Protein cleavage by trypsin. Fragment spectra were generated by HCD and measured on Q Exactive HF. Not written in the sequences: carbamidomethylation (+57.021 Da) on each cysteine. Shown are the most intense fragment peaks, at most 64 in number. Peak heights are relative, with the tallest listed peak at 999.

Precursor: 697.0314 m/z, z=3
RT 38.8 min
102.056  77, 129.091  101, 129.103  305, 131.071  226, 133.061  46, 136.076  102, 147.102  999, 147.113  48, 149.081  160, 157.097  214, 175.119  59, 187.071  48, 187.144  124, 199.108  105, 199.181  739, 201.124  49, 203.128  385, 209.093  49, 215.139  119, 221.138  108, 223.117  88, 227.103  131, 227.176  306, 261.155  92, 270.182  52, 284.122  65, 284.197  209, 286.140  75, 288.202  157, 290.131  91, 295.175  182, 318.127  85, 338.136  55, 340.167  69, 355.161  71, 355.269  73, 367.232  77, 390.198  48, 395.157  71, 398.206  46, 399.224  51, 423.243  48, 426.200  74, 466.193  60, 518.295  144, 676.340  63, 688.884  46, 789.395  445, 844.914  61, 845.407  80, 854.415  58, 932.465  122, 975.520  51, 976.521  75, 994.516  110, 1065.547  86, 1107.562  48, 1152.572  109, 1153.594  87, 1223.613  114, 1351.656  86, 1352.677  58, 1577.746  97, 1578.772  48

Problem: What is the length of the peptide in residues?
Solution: The peptide has 20 residues.

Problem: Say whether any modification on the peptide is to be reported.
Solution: No, none to report.

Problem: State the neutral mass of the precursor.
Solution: 2088.072 Da, from (m/z − 1.00728) × 3.

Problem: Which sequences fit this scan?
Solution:
  IIGVEPEGAASAYEAIKENK - 99%

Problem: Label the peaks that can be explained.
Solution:
147.11 y1
261.16 y2
390.20 y3
518.30 y4
994.52 y8
1065.55 y9
1152.57 y10
1223.61 y11
676.34 y13++
789.40 y15++
227.18 b2
284.20 b3
129.10 y1-H2O
976.52 y8-H2O
844.91 y16-H2O++
845.41 y16-NH3++
199.18 a2
270.18 internal IGV
284.12 internal PEG
286.14 internal GVE
355.16 internal PEGA
399.22 internal IGVE
426.20 internal PEGAA
102.06 immonium E
136.08 immonium Y

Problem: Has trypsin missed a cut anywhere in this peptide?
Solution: Number missed: 1, directly after K17.